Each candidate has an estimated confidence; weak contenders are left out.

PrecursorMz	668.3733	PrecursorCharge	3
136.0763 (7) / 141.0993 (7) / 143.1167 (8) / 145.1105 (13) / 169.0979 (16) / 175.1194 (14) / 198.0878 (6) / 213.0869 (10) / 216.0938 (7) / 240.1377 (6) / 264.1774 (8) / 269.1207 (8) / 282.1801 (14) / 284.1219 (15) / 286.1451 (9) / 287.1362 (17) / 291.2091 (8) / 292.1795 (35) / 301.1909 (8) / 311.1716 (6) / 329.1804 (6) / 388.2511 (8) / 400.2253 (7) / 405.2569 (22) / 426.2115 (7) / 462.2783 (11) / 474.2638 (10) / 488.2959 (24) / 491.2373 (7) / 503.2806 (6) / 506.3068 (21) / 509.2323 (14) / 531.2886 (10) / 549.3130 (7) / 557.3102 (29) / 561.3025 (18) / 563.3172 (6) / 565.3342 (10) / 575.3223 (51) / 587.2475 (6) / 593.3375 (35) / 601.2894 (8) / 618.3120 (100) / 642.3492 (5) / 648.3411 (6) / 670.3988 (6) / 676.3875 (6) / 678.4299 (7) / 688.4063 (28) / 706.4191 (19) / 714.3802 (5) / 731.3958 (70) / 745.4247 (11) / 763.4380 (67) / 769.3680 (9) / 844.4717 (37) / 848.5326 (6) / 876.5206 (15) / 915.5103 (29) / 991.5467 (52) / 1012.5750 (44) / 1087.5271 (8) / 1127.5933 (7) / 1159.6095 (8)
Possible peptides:
* (+144.10)-FLTSLGIDPALLGSAVER [99%]
Calculated mass: 2002.1221 Da
Error: -12.0 ppm
Cleavages seen: 15 of 17
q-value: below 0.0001
Protein's organism: Acidithiobacillus ferrooxidans
Order not shown by the fragments: A15-E17
What each peak is:
y1	175.1194
DP internal	213.0869
GSA internal	216.0938
a1	264.1774
PAL internal	282.1801
DPA internal	284.1219
y2-H2O	286.1451
y2-NH3	287.1362
b1	292.1795
LGSA internal	329.1804
b2	405.2569
y4	474.2638
b3-H2O	488.2959
b3	506.3068
y5	561.3025
b4-H2O	575.3223
b4	593.3375
y6-NH3	601.2894
y6	618.3120
b5-H2O	688.4063
b5	706.4191
y7-NH3	714.3802
y7	731.3958
b6-H2O	745.4247
b6	763.4380
y8	844.4717
a7	848.5326
b7	876.5206
y9	915.5103
b8	991.5467
y10	1012.5750
y11	1127.5933

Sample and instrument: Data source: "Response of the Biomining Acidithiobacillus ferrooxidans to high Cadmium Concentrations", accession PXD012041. The sample under study is from Acidithiobacillus ferrooxidans ATCC 53993. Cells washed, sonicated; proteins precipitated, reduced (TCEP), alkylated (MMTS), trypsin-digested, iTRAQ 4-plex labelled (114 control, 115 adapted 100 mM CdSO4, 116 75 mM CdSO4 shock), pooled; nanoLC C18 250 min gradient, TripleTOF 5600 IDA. Conditions of this sample: strain: ATCC 53993; material: cells; itraq mix: control (114), adapted to 100 mM CdSO4 (115), 60 min shock in 75 mM CdSO4 (116). The enzyme used for digestion was trypsin. Acquired on TripleTOF 5600.